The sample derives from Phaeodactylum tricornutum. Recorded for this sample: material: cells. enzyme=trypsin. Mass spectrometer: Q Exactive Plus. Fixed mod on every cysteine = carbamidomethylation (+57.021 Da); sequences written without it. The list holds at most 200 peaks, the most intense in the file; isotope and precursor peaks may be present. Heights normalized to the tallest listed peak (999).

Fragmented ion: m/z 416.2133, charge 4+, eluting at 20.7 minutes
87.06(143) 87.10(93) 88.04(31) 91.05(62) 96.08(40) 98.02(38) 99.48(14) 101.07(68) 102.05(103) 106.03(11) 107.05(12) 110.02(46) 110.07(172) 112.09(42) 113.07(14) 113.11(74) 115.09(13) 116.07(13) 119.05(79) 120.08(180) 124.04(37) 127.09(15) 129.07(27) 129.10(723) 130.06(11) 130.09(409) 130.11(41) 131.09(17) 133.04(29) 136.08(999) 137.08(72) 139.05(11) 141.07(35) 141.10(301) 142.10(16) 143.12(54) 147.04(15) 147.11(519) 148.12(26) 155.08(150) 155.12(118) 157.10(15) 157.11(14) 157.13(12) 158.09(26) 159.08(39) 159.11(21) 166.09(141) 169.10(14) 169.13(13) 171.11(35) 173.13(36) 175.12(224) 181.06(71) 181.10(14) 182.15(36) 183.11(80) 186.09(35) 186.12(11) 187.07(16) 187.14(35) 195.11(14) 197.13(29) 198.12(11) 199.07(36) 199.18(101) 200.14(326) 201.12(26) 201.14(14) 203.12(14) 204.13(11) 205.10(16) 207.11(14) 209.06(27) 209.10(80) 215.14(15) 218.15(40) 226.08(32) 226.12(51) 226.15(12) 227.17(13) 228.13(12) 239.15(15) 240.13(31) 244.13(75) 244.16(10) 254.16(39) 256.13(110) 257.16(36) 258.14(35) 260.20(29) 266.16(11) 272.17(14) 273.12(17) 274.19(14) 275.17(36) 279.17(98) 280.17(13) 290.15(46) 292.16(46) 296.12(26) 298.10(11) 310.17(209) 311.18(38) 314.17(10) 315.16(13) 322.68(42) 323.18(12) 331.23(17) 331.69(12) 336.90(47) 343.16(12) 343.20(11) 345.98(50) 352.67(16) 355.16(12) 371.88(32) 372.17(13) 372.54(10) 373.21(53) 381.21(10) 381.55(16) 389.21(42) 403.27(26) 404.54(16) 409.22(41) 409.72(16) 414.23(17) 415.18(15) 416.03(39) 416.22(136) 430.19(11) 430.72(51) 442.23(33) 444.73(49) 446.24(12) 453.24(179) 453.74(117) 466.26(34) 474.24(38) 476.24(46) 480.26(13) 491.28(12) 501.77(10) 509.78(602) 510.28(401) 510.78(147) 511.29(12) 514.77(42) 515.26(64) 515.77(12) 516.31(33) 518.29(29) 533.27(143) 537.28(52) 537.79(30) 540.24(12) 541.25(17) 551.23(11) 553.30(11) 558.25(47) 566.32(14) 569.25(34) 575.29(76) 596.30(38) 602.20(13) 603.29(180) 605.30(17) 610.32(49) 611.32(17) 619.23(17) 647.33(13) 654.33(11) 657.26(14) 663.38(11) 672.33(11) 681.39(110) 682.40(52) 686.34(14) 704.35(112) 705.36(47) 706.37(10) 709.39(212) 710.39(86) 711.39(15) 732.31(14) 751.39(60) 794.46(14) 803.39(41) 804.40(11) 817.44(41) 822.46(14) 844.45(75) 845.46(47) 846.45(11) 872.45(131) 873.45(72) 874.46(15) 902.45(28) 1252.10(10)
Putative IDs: {"YAHCSLILGEDKQK": "90%"}
Modifications: only the fixed ones | Monoisotopic mass: 1660.8243 Da | Precursor mass error: -0.1 ppm | Source protein: glutamate--tRNA ligase (GluRS_2, B7GCT6) | Position in protein: 314-327 | Taxon: Phaeodactylum tricornutum | Stretches of unproven order: Y1-H3, C4-S5
Annotated peaks: immonium D (88.04); immonium Q (101.07); immonium E (102.05); immonium H (110.07); y1-H2O (129.10); y1-NH3 (130.09); y1-H2O isotope (130.11); y1-NH3 isotope (131.09); immonium C(cam) (133.04); immonium Y (136.08); immonium Y isotope (137.08); y1 (147.11); y1 isotope (148.12); a2 (207.11); y2-H2O (257.16); y2-NH3 (258.14); y2 (275.17); y5-H2O++ (315.16); b3 (372.17); y3 (403.27); y7++ (409.22); y7++ isotope (409.72); int. LGED (415.18); int. GEDK (430.19); y4 (518.29); b5 (619.23); y5 (647.33); y6-H2O (686.34); y6 (704.35); y6 isotope (705.36); b6 (732.31); y7 (817.44)